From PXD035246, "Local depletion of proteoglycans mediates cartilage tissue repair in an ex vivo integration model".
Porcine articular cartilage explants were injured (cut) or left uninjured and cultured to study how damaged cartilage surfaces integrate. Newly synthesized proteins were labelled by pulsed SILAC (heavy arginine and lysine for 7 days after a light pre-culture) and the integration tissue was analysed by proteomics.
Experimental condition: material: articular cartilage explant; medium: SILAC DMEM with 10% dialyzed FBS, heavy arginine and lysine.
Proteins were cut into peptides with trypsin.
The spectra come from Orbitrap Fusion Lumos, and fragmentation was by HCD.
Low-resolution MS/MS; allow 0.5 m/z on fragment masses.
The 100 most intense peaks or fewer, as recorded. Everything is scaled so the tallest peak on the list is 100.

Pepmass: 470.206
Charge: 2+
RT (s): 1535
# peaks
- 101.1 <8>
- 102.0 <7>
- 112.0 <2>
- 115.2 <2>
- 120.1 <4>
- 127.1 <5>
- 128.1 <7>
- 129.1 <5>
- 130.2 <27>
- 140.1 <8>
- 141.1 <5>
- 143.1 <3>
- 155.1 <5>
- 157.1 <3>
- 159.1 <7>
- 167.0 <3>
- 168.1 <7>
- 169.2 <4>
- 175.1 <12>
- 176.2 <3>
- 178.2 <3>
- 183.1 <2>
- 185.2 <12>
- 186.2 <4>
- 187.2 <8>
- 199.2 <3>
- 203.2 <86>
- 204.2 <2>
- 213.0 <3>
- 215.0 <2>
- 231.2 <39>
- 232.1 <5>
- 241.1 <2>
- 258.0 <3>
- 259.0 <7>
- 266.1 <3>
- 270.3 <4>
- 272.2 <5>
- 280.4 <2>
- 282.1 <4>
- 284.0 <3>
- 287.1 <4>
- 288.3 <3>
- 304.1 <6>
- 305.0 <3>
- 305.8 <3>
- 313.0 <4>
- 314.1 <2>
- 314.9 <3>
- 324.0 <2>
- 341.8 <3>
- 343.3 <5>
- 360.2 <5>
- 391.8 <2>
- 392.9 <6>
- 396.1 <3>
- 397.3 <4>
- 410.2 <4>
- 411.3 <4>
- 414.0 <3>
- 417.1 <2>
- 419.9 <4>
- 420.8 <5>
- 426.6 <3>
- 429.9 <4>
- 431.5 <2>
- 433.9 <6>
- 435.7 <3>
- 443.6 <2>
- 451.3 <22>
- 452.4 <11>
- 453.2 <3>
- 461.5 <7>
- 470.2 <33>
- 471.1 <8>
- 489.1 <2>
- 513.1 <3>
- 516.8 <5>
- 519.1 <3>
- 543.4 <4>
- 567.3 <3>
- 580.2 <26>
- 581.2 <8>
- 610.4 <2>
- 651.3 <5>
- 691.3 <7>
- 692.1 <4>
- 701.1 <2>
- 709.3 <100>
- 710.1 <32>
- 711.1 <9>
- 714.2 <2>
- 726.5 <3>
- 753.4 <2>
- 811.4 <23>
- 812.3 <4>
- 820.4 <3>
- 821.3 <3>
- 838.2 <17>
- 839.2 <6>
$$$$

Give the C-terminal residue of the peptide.
Residue: arginine (R).

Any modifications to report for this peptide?
Negative.

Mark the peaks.
- imm F, 120.1
- y1, 175.1
- a2, 203.2
- b2-H2O, 213.0
- b2, 231.2
- y2, 304.1
- b3, 360.2
- y3, 451.3
- b4, 489.1
- y4, 580.2
- y4 13C, 581.2
- y5-H2O, 691.3
- y5, 709.3
- y5 13C, 710.1
- y6, 838.2
- y6 13C, 839.2

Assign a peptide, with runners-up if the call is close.
TEEEFER - 99%